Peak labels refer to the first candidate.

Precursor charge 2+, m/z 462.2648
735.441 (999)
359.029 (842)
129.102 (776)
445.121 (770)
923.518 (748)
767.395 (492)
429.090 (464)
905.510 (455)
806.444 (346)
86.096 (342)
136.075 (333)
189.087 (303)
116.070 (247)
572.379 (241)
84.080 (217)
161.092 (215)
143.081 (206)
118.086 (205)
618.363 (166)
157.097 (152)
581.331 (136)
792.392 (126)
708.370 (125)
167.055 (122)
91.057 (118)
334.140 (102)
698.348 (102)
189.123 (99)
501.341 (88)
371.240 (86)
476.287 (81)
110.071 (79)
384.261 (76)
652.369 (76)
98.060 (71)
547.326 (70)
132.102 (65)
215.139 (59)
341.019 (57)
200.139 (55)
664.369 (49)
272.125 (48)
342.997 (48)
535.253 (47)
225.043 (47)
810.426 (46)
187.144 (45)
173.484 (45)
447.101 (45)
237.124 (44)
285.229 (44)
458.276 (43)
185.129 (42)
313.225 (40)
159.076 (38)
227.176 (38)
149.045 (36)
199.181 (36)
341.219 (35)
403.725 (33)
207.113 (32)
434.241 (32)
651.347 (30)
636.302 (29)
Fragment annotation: 84.080 (immonium K-NH3), 86.096 (immonium L/I), 118.086 (y1), 136.075 (immonium Y), 161.092 (a2), 189.087 (b2), 189.123 (y2), 313.225 (AKL internal), 334.140 (b3-H2O), 384.261 (AKLA internal), 403.725 (b8 2+), 476.287 (YAKL internal), 501.341 (y5), 572.379 (y6), 664.369 (b6), 735.441 (y7), 806.444 (b8), 923.518 (precursor)
Likeliest peptide: STYAKLAAV - 0.99
PTMs: none | Chemical formula: C42H70N10O13 | Calculated monoisotopic mass: 922.5124 Da | Share of listed intensity explained: 40% | Cleavages seen: 6 of 8 | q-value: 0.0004 | Protein's organism: Homo sapiens | Neutral mass: 922.515 Da | Order not shown by the fragments: S1-T2, K5-L6

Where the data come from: The material is from Homo sapiens. Sample conditions: run type: fraction series; strain: SK-N-MC expressing HLA-A*02:01; material: cells; health: Ewing sarcoma; treatment: untreated; extract: HLA class I peptides (bb7.2 immunoprecipitation); fraction: 6. Enzyme: none (no digestion step). Mass spectrometer: Orbitrap Fusion.